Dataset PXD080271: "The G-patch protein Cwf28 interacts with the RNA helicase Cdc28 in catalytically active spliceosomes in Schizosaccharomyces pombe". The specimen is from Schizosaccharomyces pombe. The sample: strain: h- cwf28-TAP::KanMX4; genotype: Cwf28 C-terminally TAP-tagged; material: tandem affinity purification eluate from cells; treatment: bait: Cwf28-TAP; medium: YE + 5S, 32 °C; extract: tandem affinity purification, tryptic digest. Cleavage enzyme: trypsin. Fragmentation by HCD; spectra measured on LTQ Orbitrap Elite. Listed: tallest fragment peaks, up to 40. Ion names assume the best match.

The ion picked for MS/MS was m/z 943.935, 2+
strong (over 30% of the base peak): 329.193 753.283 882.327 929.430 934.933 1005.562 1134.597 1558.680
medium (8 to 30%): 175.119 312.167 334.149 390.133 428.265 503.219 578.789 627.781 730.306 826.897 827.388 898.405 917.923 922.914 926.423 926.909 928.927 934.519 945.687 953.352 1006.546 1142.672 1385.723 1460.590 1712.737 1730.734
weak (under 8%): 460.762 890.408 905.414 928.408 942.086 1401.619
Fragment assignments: y1 (175.119); y3 (329.193); y4 (428.265); y8 (934.519); y9 (1005.562); y10 (1134.597); y14^2 (826.897); b6 (753.283); b7 (882.327); b8 (953.352); b13 (1558.680); b15 (1712.737); y3-NH3 (312.167); y11-NH3^2 (627.781); y12-NH3 (1401.619); precursor-H2O^2 (934.933)
Match: FSAYFDEAPVFYVPGR with a sodium ion in place of a proton (+21.982 Da); the site is not settled - tentative, 40%
Neutral mass: 1885.855 Da